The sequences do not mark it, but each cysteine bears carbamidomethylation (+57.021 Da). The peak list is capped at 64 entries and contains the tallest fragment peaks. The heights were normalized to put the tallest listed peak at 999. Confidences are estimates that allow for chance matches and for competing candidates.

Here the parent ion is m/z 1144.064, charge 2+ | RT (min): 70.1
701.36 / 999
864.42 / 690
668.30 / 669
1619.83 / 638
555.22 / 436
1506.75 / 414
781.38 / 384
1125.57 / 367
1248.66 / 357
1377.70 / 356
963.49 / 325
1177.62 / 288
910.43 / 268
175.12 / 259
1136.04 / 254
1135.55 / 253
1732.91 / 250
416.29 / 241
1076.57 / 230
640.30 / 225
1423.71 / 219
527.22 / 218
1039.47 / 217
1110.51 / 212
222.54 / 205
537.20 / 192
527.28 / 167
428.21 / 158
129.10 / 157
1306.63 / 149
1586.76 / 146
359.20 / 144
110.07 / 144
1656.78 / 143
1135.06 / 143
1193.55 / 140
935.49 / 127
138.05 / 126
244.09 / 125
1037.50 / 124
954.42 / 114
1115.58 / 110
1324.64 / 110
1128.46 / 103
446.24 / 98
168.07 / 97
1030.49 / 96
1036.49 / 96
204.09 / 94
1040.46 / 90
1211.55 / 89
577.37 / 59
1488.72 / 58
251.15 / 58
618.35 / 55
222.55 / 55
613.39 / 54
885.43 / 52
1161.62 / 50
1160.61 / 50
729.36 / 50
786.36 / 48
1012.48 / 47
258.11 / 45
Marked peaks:
110.07 → imm H
175.12 → y1
244.09 → b2
251.15 → int. HL
359.20 → y3
446.24 → y4
527.22 → a5
537.20 → b5-H2O
555.22 → b5
640.30 → a6
668.30 → b6
701.36 → y7
781.38 → b7
864.42 → y8
910.43 → b8
935.49 → y17^2
963.49 → y9
1039.47 → b9
1076.57 → y10
1110.51 → b10
1135.06 → precursor-H2O^2
1135.55 → precursor-NH3^2
1177.62 → y11
1193.55 → b11-H2O
1211.55 → b11
1248.66 → y12
1306.63 → b12-H2O
1324.64 → b12
1377.70 → y13
1423.71 → b13
1488.72 → y14-H2O
1506.75 → y14
1586.76 → b14
1619.83 → y15
1732.91 → y16
Top candidate: DQSSHLLEEATLVYPASSPSR
Assignment confidence: high, 99%
Runners-up: n/a
PTMs: none | Formula: C98H155N27O36 | Share of listed intensity explained: 74% | Protein match: Zinc finger protein 750 (ZNF750, Q32MQ0) | Location: 344-364

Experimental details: The analysed material came from Homo sapiens. Proteolysis: trypsin. Fragmentation = HCD.